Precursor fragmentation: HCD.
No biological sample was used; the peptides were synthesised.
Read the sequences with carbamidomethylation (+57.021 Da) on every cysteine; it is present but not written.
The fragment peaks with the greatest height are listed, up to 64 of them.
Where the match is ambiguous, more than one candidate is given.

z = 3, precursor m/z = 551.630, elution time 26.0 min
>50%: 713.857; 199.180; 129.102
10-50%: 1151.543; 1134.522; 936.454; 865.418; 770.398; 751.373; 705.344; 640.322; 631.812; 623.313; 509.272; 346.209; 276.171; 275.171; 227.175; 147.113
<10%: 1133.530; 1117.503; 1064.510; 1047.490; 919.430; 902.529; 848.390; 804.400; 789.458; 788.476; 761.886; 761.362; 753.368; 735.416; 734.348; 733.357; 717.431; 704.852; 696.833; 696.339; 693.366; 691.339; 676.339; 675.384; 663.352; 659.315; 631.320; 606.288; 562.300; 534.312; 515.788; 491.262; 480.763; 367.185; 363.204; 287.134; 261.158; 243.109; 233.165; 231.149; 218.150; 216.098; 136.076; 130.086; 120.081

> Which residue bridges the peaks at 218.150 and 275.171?
The gap is 57.021, which matches glycine (G), residue mass 57.021.

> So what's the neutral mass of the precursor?
It is 1651.868 Da, since (m/z − 1.00728) × 3 gives that value.

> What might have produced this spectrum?
LLFKSQANQNYAGAK
Assignment confidence: very high

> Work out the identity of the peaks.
[(147.113, "y1+"), (218.150, "y2+"), (275.171, "y3+"), (346.209, "y4+"), (509.272, "y5+"), (623.313, "y6+"), (751.373, "y7+"), (865.418, "y8+"), (936.454, "y9+"), (1064.510, "y10+"), (1151.543, "y11+"), (640.322, "y12++"), (713.857, "y13++"), (770.398, "y14++"), (227.175, "b2+"), (717.431, "b6+"), (515.788, "b9++"), (129.102, "y1-H2O+"), (130.086, "y1-NH3+"), (606.288, "y6-NH3+"), (734.348, "y7-NH3+"), (848.390, "y8-NH3+"), (919.430, "y9-NH3+"), (1047.490, "y10-NH3+"), (1133.530, "y11-H2O+"), (1134.522, "y11-NH3+"), (631.320, "y12-H2O++"), (631.812, "y12-NH3++"), (704.852, "y13-H2O++"), (705.344, "y13-NH3++"), (761.886, "y14-NH3++"), (199.180, "a2+"), (216.098, "SQ internal"), (233.165, "LF-CO internal"), (243.109, "NQ internal"), (261.158, "LF internal"), (276.171, "FK internal"), (287.134, "SQA internal"), (363.204, "FKS internal"), (491.262, "FKSQ internal"), (120.081, "Imm-F"), (136.076, "Imm-Y")]

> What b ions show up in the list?
b2, b6 and b9.

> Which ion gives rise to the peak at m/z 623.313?
m/z 623.313 is due to y6+, that is, the last 6 residues (NYAGAK), charge 1+.